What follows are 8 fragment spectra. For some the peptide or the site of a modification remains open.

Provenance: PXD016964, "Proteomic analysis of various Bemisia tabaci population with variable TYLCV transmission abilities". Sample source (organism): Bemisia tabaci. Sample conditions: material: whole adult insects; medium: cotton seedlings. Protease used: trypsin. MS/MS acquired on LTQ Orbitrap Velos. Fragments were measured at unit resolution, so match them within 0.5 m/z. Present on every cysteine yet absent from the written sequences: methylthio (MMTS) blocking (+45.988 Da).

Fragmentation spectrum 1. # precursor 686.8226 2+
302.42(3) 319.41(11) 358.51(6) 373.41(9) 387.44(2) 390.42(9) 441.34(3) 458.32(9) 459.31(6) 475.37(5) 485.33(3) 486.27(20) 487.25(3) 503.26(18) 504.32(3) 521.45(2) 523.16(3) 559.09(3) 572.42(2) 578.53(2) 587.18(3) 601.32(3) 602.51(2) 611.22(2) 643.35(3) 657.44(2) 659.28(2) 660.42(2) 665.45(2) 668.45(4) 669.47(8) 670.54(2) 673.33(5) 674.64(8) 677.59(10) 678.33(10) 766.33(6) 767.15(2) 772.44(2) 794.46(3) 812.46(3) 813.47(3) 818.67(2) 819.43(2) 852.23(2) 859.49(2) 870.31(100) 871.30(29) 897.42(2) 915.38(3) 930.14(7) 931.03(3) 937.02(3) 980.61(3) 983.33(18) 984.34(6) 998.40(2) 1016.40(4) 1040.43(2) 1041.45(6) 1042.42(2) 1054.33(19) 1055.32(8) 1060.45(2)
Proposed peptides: {"NGFALPSYSDSSK": "fairly confident"}
Formula: C60H89N15O22; Theoretical neutral mass: 1371.6307 Da; Explained intensity: 59%; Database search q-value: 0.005; Species: Bemisia tabaci
What each peak is:
m/z 523.16: y5
m/z 870.31: y8
m/z 983.33: y9
m/z 1054.33: y10
m/z 390.42: b4
m/z 503.26: b5
m/z 485.33: b5-H2O
m/z 486.27: b5-NH3
m/z 475.37: a5
m/z 677.59: precursor-H2O++
m/z 487.25: b5-NH3 iso1
m/z 504.32: b5 iso1
m/z 871.30: y8 iso1
m/z 984.34: y9 iso1
m/z 1055.32: y10 iso1

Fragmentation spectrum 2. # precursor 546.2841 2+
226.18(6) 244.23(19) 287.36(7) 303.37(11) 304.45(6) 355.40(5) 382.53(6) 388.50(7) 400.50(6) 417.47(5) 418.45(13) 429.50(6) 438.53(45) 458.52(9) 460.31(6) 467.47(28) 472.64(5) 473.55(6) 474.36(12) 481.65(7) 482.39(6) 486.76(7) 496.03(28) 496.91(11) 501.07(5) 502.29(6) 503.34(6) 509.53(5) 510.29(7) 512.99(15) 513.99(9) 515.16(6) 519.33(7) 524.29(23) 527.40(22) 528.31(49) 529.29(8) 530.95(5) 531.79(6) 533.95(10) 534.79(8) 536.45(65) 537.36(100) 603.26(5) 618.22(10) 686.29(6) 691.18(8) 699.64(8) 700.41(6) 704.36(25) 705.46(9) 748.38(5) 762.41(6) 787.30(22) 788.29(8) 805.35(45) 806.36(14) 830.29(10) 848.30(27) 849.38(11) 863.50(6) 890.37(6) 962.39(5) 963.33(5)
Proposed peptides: {"TGKTTETEPK": "confident"}
Formula: C45H78N12O19; Theoretical neutral mass: 1090.5506 Da; Explained intensity: 43%; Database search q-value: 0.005; Species: Bemisia tabaci
What each peak is:
m/z 244.23: y2
m/z 474.36: y4
m/z 603.26: y5
m/z 704.36: y6
m/z 805.35: y7
m/z 467.47: y8++
m/z 496.03: y9++
m/z 618.22: b6
m/z 848.30: b8
m/z 226.18: y2-H2O
m/z 686.29: y6-H2O
m/z 787.30: y7-H2O
m/z 830.29: b8-H2O
m/z 537.36: precursor-H2O++
m/z 705.46: y6 iso1
m/z 806.36: y7 iso1
m/z 849.38: b8 iso1

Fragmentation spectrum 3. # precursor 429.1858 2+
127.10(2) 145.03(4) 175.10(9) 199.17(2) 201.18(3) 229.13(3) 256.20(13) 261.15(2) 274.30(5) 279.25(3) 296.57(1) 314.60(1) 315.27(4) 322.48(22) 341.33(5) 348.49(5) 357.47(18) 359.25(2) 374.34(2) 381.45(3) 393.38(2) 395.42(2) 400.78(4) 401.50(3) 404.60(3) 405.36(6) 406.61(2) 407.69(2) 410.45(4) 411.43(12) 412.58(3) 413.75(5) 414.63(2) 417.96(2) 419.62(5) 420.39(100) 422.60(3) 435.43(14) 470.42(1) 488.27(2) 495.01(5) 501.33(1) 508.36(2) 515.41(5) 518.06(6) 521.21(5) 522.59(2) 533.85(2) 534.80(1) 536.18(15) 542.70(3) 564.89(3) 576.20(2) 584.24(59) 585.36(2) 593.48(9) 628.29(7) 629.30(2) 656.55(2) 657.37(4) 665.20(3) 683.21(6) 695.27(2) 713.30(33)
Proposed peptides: {"GSECLFR": "fairly confident"}
Formula: C35H56N10O11S2; Theoretical neutral mass: 856.3571 Da; Explained intensity: 59%; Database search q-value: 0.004; Species: Bemisia tabaci
What each peak is:
m/z 175.10: y1
m/z 435.43: y3
m/z 584.24: y4
m/z 713.30: y5
m/z 357.47: y5++
m/z 145.03: b2
m/z 536.18: b5
m/z 683.21: b6
m/z 256.20: b3-H2O
m/z 665.20: b6-H2O
m/z 420.39: precursor-H2O++
m/z 585.36: y4 iso1

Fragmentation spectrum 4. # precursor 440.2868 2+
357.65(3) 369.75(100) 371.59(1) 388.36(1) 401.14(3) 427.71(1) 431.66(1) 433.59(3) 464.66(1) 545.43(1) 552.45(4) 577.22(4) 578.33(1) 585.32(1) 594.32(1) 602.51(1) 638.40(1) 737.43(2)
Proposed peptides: unknown

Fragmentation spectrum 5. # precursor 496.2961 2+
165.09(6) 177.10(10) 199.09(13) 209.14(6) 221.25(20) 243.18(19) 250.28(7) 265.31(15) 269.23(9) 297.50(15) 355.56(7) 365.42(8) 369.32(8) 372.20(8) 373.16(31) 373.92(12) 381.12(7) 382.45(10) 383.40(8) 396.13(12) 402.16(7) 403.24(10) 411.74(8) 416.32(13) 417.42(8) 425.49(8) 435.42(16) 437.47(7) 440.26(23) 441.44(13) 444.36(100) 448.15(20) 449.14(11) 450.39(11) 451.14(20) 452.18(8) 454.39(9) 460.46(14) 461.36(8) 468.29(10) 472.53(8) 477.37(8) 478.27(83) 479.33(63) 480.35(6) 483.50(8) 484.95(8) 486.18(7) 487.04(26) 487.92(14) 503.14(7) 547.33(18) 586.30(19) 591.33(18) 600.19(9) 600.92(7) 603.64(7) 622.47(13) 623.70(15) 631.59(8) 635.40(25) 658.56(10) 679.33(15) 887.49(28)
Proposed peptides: unknown

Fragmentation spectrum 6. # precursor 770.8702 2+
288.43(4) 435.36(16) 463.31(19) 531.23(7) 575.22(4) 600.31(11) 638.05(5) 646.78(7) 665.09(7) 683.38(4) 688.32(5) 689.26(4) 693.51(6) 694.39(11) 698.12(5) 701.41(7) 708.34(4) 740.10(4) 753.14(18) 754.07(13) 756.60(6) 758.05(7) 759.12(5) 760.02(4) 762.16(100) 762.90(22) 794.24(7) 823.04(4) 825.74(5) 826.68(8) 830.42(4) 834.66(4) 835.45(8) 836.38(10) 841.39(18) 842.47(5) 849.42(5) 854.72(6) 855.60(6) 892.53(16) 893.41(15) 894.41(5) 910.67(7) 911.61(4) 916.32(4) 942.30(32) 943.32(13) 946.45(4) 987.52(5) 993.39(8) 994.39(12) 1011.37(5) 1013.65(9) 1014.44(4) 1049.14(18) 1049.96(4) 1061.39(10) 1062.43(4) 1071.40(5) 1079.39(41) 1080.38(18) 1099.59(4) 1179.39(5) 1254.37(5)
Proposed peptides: unidentified

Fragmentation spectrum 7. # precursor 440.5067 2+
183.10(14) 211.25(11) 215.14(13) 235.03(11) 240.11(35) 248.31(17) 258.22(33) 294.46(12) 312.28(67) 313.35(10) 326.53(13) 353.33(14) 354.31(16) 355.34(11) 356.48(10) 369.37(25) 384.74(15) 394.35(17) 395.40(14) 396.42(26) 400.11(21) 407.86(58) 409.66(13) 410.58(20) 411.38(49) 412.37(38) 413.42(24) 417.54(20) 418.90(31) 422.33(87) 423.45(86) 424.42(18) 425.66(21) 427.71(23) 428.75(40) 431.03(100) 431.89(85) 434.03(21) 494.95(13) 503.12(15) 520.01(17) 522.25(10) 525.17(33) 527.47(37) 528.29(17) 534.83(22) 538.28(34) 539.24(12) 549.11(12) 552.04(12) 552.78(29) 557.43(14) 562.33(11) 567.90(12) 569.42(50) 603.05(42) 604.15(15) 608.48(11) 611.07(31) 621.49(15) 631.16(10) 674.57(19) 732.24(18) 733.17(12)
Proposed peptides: unknown

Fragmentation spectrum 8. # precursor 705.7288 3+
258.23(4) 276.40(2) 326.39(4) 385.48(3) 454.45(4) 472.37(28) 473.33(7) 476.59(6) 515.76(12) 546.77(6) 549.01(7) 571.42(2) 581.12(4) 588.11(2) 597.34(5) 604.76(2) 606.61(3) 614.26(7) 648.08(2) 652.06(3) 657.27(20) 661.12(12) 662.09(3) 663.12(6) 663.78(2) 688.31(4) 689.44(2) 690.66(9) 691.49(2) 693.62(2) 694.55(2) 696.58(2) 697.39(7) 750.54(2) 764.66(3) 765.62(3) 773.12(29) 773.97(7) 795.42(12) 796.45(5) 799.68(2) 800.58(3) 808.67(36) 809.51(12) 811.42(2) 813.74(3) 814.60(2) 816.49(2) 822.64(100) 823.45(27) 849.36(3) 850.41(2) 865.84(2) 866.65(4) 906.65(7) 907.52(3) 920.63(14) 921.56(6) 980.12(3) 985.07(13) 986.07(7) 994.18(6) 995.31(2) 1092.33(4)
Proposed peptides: {"RVEVPVDRPYPVHVPVEK": "confident"}
Formula: C97H155N27O26; Theoretical neutral mass: 2114.1637 Da; Explained intensity: 51%; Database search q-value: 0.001; Species: Bemisia tabaci
What each peak is:
m/z 472.37: y4
m/z 571.42: y5
m/z 661.12: y11++
m/z 980.12: y17++
m/z 795.42: b7
m/z 773.12: b13++
m/z 822.64: b14++
m/z 920.63: b16++
m/z 985.07: b17++
m/z 657.27: b17+++
m/z 258.23: y2-H2O
m/z 515.76: b9-H2O++ or b13+++
m/z 473.33: y4 iso1
m/z 796.45: b7 iso1